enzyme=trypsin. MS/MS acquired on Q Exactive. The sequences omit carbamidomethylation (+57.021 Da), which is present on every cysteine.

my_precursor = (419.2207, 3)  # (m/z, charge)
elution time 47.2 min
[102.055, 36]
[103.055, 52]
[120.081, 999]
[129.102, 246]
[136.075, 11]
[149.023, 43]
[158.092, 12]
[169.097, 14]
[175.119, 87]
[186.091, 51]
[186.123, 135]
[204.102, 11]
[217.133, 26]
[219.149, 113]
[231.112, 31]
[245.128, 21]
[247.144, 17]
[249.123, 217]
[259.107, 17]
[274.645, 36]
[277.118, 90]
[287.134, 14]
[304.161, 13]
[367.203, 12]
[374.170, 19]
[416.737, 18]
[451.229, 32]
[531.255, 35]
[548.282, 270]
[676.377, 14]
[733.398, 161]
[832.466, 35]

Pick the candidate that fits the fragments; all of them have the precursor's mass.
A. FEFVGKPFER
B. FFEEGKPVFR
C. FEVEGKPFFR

Option A.

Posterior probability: 99%
Annotation:
y1	175.12
y2	304.16
y3	451.23
y4	548.28
y4^2+	274.65
y5	676.38
y6	733.40
y6^2+	367.20
y7	832.47
y7^2+	416.74
b2	277.12
y1-NH3	158.09
y2-NH3	287.13
y4-NH3	531.26
b2-H2O	259.11
a2	249.12
internal-GK	186.12
internal-PF-CO	217.13
internal-FV-CO	219.15
internal-PF	245.13
internal-FV	247.14
internal-PFE	374.17
imm E	102.06
imm F	120.08